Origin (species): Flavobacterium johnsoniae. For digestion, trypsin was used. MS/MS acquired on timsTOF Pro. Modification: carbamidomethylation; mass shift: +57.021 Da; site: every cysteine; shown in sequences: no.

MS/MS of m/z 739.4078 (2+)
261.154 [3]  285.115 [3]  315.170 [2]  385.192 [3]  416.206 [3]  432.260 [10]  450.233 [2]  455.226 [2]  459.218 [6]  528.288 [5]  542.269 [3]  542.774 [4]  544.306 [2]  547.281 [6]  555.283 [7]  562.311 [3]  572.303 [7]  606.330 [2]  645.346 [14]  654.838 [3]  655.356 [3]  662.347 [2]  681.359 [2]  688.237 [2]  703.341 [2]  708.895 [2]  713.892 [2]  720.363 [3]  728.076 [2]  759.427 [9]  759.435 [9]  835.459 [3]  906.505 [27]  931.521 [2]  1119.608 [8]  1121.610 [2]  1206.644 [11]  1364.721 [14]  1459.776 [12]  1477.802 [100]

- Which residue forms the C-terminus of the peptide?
  R (arginine).

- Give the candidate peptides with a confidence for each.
  #1 LGTSNVFIVDKER	0.99

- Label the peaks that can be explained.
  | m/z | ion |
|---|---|
| 432.260 | y3 |
| 455.226 | b5-H2O |
| 544.306 | a6 |
| 547.281 | y4 |
| 555.283 | b6-NH3 |
| 572.303 | b6 |
| 645.346 | y11-H2O(2+) |
| 759.435 | y6 |
| 906.505 | y7 |
| 931.521 | b9 |
| 1119.608 | y9 |
| 1206.644 | y10 |
| 1364.721 | y12 |
| 1477.802 | p |

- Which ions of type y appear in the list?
  y3, y4, y6, y7, y9, y10 and y12.